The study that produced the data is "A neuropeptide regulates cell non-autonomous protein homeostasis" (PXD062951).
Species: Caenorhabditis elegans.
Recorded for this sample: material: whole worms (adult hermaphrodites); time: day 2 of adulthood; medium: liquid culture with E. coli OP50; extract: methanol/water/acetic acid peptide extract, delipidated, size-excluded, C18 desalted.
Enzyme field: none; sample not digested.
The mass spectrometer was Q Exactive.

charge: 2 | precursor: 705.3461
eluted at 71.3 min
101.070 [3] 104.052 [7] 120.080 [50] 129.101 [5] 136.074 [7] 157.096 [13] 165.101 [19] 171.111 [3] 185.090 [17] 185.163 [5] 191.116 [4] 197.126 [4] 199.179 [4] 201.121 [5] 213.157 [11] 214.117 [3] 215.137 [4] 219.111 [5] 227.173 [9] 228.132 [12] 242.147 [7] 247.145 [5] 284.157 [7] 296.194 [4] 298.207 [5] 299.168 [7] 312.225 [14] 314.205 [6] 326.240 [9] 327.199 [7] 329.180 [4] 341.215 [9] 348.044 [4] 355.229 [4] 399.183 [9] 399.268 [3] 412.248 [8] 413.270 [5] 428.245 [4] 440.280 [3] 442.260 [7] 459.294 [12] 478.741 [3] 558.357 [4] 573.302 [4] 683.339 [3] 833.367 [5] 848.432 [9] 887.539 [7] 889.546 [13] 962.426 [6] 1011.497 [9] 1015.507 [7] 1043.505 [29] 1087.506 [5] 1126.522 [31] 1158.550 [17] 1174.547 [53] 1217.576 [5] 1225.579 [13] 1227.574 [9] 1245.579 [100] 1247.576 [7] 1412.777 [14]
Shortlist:
1. SPVDYDRPIMAF-[Amidated] (prob. 99%)
Theoretical neutral mass: 1408.6809 Da | Share of listed intensity explained: 58% | Backbone bonds with an ion: 8 of 11 | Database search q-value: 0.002 | Species: Caenorhabditis elegans
Peaks accounted for: 104.052 is imm M | 120.080 is imm F | 136.074 is imm Y | 157.096 is a2 | 165.101 is y1 | 185.090 is b2 | 197.126 is int. PV | 284.157 is b3 | 399.183 is b4 | 833.367 is b7 | 848.432 is y7 | 1011.497 is y8 | 1015.507 is a9 | 1043.505 is b9 | 1126.522 is y9 | 1174.547 is b10 | 1225.579 is y10 | 1227.574 is b11-H2O | 1245.579 is b11